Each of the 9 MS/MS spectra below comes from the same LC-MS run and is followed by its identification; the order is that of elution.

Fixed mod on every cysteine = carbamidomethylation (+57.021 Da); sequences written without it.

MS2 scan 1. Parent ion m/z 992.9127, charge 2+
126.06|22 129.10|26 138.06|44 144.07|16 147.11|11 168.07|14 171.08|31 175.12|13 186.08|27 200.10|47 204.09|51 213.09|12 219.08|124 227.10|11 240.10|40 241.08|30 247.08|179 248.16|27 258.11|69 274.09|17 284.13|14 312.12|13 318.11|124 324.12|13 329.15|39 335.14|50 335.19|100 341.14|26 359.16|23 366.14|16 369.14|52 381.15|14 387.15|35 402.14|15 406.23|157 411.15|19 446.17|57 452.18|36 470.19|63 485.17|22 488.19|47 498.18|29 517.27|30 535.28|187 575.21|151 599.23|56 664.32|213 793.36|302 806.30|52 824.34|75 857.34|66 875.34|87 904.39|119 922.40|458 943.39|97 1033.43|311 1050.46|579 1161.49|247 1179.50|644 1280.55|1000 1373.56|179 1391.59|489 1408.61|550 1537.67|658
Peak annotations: 147.11 y1+; 248.16 y2+; 335.19 y3+; 406.23 y4+; 535.28 y5+; 664.32 y6+; 793.36 y7+; 922.40 y8+; 1050.46 y9+; 1179.50 y10+; 1280.55 y11+; 1408.61 y12+; 1537.67 y13+; 247.08 b2+; 318.11 b3+; 446.17 b4+; 575.21 b5+; 129.10 y1-H2O+; 517.27 y5-H2O+; 904.39 y8-H2O+; 1033.43 y9-NH3+; 1161.49 y10-H2O+; 1391.59 y12-NH3+; 219.08 a2+; 200.10 int(AQ); 240.10 int(QE-H2O); 258.11 int(QE); 329.15 int(AQE); 341.14 int(EQT-H2O); 359.16 int(EQT); 369.14 int(EQE-H2O); 387.15 int(EQE)
Rank 1: DMAQEQTEQEEEEASTK with an M+2 precursor (almost certain, 99%)
Theoretical neutral mass: 1981.8059 Da; Intensity explained: 85%; Species: Toxoplasma gondii

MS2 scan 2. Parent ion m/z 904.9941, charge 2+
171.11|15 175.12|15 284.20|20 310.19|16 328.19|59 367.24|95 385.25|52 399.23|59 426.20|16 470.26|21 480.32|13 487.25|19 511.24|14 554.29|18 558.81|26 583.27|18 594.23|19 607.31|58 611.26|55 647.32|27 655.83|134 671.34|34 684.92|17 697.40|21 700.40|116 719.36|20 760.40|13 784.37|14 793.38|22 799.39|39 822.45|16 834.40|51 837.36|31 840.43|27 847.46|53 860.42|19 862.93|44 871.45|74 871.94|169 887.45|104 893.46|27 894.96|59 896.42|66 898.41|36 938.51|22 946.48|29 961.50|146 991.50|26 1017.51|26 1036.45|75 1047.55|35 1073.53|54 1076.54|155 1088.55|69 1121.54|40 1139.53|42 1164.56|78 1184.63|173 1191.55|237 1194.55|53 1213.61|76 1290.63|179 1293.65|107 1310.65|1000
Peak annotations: 700.40 y6+; 1076.54 y9+; 1213.61 y10+; 607.31 y10++; 1310.65 y11+; 655.83 y11++; 171.11 b2+; 284.20 b3+; 385.25 b4+; 847.46 b8+; 367.24 b4-H2O+; 480.32 b5-H2O+; 426.20 int(PEAQ)
Rank 1: AVLTIPHDNFPEAQKK with an M+1 precursor (almost certain, 99%)
Theoretical neutral mass: 1806.9628 Da; Intensity explained: 40%

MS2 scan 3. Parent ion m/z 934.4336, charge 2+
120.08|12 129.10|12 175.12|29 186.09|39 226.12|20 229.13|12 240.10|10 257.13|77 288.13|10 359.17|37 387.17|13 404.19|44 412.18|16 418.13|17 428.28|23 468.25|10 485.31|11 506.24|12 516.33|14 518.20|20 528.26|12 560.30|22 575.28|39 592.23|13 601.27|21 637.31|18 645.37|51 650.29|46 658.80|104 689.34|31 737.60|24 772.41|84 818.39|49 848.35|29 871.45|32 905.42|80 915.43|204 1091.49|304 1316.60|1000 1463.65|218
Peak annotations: 560.30 y5+; 689.34 y6+; 818.39 y7+; 905.42 y8+; 1091.49 y10+; 1316.60 y12+; 658.80 y12++; 1463.65 y13+; 186.09 b2+; 257.13 b3+; 404.19 b4+; 129.10 y1-H2O+; 601.27 y11-H2O++; 650.29 y12-NH3++; 240.10 b3-NH3+; 387.17 b4-NH3+; 229.13 a3+; 226.12 int(PQ); 412.18 int(PQGE); 120.08 immonium F
Rank 1: NAAFFPQGESEEENLGK with an M+1 precursor (almost certain, 99%)
Theoretical neutral mass: 1865.8432 Da; Intensity explained: 76%; Species: Toxoplasma gondii

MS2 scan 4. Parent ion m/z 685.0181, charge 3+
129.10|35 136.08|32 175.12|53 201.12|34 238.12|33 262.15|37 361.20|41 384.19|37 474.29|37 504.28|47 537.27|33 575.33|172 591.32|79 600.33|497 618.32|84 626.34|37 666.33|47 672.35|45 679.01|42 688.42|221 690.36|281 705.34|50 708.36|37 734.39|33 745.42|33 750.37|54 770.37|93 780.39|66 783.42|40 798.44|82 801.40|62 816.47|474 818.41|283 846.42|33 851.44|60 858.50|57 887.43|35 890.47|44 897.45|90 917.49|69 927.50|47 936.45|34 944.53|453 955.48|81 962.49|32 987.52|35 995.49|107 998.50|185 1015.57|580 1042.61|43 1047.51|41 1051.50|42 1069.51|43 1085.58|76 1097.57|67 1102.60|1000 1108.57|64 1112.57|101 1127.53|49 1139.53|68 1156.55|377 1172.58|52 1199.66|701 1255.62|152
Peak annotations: 175.12 y1+; 262.15 y2+; 504.28 y4+; 690.36 y5+; 818.41 y6+; 955.48 y7+; 1069.51 y8+; 1156.55 y9+; 1255.62 y10+; 537.27 b5+; 1097.57 b10+; 672.35 y5-H2O+; 801.40 y6-NH3+; 1051.50 y8-H2O+; 1139.53 y9-NH3+; 666.33 b6-H2O+; 780.39 b7-NH3+; 887.43 b15-NH3++; 679.01 p-NH3+++; 136.08 immonium Y
Rank 1: KGTYSFIVSNHQWLESR with an M+1 precursor (almost certain, 99%)
Theoretical neutral mass: 2051.0225 Da; Intensity explained: 24%; Species: Toxoplasma gondii

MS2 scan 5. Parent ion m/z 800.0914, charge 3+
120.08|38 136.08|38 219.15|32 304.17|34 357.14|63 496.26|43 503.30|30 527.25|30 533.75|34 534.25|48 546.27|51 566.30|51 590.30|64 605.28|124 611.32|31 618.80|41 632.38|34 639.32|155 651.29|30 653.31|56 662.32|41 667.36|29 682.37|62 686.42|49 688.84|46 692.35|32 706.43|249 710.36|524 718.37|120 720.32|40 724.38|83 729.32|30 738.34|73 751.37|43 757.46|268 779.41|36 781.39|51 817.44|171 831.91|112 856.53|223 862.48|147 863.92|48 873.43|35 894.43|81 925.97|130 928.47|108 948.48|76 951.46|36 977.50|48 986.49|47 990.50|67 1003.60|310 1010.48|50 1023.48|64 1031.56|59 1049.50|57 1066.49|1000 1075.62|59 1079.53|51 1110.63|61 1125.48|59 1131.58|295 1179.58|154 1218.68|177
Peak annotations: 686.42 y6+; 757.46 y7+; 856.53 y8+; 1003.60 y9+; 1218.68 y12+; 639.32 b7+; 710.36 b8+; 894.43 b10+; 951.46 b11+; 1066.49 b12+; 533.75 b12++; 1179.58 b13+; 590.30 b13++; 618.80 b14++; 662.32 b15++; 692.35 b8-H2O+; 653.31 b15-H2O++; 688.84 b16-H2O++; 611.32 a7+; 682.37 a8+; 357.14 int(PSGD); 527.25 int(PSGDLG); 120.08 immonium F; 534.25 b12++ isotope
Rank 1: RPAGGAEAPSGDLGSAFVANLQALK with an M+1 precursor (almost certain, 99%)
Theoretical neutral mass: 2396.2448 Da; Intensity explained: 55%; Species: Toxoplasma gondii

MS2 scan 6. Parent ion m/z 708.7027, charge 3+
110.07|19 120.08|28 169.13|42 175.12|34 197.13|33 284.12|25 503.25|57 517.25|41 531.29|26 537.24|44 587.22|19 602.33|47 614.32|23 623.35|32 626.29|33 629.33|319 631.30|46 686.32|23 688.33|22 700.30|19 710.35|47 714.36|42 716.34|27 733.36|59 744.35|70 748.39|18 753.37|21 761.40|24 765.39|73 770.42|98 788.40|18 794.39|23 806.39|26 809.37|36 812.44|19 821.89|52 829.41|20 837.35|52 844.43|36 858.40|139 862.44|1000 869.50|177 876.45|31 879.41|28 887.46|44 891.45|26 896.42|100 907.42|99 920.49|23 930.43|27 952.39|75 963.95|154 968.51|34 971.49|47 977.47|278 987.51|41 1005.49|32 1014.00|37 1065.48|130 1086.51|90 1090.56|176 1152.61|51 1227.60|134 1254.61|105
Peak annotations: 175.12 y1+; 629.33 y5+; 744.35 y6+; 858.40 y7+; 971.49 y8+; 1086.51 y9+; 1254.61 y11+; 623.35 b5+; 770.42 b6+; 869.50 b7+; 1152.61 b10+; 284.12 int(PAD); 120.08 immonium F
Rank 1: KFTFVFVPADINDPVEER with an M+1 precursor (almost certain, 99%)
Theoretical neutral mass: 2122.0735 Da; Intensity explained: 25%; Species: Toxoplasma gondii

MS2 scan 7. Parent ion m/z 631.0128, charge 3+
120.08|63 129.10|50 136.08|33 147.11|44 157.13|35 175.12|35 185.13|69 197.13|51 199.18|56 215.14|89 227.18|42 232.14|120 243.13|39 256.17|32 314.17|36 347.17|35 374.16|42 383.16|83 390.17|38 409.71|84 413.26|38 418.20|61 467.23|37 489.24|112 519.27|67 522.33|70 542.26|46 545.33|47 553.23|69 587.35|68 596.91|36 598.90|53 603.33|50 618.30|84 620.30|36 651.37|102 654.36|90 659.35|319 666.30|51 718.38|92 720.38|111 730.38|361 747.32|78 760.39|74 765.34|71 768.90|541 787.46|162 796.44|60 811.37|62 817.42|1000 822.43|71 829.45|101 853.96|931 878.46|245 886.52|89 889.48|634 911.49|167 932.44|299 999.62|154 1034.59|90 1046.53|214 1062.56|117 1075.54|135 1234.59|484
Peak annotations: 175.12 y1+; 232.14 y2+; 347.17 y3+; 418.20 y4+; 489.24 y5+; 659.35 y7+; 730.38 y8+; 829.45 y9+; 718.38 y15++; 768.90 y16++; 853.96 y18++; 889.48 y19++; 185.13 b2+; 256.17 b3+; 878.46 b9+; 760.39 y16-NH3++; 157.13 a2+; 197.13 int(TI-H2O); 215.14 int(TI)
Rank 1: IAAVTETIGIAVAGLAADGR plus a sodium ion in place of a proton (+21.982 Da), site not determined (highly likely, 90%)
Species: Toxoplasma gondii

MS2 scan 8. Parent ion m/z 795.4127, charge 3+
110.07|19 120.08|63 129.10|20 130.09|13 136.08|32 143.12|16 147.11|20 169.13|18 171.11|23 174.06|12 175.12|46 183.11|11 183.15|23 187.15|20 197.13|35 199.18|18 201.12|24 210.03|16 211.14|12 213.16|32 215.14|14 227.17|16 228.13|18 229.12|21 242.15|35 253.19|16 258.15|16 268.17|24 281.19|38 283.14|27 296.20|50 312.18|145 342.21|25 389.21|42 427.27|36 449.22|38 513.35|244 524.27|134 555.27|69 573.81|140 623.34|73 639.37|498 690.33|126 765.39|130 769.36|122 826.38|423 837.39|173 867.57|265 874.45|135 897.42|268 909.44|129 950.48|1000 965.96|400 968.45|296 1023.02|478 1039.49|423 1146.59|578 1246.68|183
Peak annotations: 175.12 y1+; 312.18 y2+; 555.27 y5+; 769.36 y7+; 826.38 y8+; 897.42 y9+; 449.22 y9++; 968.45 y10+; 1039.49 y11+; 837.39 b7+; 950.48 b8+; 524.27 b9++; 1146.59 b10+; 573.81 b10++; 623.34 b11++; 143.12 int(VA-CO); 169.13 int(PV-CO); 171.11 int(VA); 183.15 int(LP-CO); 197.13 int(PV); 211.14 int(LP); 228.13 int(AGV); 242.15 int(VAA); 296.20 int(PVV); 110.07 immonium H; 120.08 immonium F
Rank 1: RGDVFDFLPVVVAAAGVDAGDHR with an M+1 precursor (almost certain, 99%)
Theoretical neutral mass: 2382.2080 Da; Intensity explained: 58%; Species: Toxoplasma gondii

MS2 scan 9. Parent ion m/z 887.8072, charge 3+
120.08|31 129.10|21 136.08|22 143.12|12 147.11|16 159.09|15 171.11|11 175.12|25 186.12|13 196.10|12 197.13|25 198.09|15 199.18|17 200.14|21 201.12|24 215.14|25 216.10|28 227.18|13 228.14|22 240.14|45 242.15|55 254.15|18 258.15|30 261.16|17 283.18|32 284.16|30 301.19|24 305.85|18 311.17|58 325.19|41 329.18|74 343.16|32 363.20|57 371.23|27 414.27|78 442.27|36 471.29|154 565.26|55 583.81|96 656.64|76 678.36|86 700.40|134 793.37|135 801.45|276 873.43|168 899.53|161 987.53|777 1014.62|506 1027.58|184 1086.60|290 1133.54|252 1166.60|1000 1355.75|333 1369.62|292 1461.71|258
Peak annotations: 147.11 y1+; 414.27 y4+; 471.29 y5+; 700.40 y7+; 801.45 y8+; 987.53 y9+; 1086.60 y10+; 1166.60 y22++; 216.10 b3+; 329.18 b4+; 442.27 b5+; 1461.71 b15+; 129.10 y1-H2O+; 198.09 b3-H2O+; 311.17 b4-H2O+; 301.19 a4+; 143.12 int(AV-CO); 171.11 int(AV); 186.12 int(GK); 199.18 int(LI-CO); 201.12 int(SL); 227.18 int(LI); 240.14 int(GSL-H2O); 258.15 int(GSL); 325.19 int(GPAV); 120.08 immonium F; 159.09 immonium W
Rank 1: AGSLIEGVESAGKDFLVWTTQGPAVK with an M+1 precursor (highly likely, 90%)
Theoretical neutral mass: 2659.3857 Da; Intensity explained: 56%; Species: Toxoplasma gondii

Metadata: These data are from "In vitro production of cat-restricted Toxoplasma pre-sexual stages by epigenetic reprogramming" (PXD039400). The study covers Homo sapiens and Toxoplasma gondii RH. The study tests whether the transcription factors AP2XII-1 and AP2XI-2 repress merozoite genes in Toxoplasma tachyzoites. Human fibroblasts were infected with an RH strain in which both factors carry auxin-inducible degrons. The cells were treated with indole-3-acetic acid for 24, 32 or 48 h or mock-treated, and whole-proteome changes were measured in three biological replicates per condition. Infected human fibroblasts were lysed in cell lysis buffer. Proteins were stacked on a NuPAGE gel and digested in-gel with trypsin. NanoLC-MS/MS used a 200 cm µPAC column, a 360-min gradient and a Q Exactive HF. enzyme=trypsin. The data come from Q Exactive HF.